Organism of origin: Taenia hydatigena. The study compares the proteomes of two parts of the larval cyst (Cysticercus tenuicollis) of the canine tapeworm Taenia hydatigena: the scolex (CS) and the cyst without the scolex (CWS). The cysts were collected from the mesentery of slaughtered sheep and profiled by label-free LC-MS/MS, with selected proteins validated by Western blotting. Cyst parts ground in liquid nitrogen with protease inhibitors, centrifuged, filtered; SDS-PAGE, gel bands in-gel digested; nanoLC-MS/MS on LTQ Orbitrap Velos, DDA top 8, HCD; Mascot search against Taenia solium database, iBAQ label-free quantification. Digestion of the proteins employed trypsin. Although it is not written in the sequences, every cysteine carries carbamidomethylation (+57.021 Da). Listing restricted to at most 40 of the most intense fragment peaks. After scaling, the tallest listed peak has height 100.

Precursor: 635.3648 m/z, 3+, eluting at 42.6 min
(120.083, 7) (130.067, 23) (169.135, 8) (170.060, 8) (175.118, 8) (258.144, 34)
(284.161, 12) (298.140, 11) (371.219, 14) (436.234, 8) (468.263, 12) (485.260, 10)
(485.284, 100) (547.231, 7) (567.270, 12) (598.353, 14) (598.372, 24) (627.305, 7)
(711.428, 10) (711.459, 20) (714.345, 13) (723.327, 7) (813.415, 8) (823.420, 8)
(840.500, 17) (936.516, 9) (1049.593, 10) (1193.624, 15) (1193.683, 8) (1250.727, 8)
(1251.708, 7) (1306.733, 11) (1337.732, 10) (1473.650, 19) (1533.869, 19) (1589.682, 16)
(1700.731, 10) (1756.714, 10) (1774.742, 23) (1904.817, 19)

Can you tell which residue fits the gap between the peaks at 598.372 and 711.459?
They sit 113.087 apart, and that matches leucine or isoleucine (L/I) (residue mass 113.084).

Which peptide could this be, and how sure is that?
#1 SGLLPVSPEALELLPNVR, 99%

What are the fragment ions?
y1 at 175.118, y4 at 485.284, y5 at 598.372, y6 at 711.459, y7 at 840.500, y11 at 1250.727, y12 at 1337.732, y14 at 1533.869, b3 at 258.144, b12 at 1193.624, b13 at 1306.733, y4-NH3 at 468.263, int. PVS at 284.161, int. PEA at 298.140

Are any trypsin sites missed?
Zero.

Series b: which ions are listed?
b3, b12 and b13.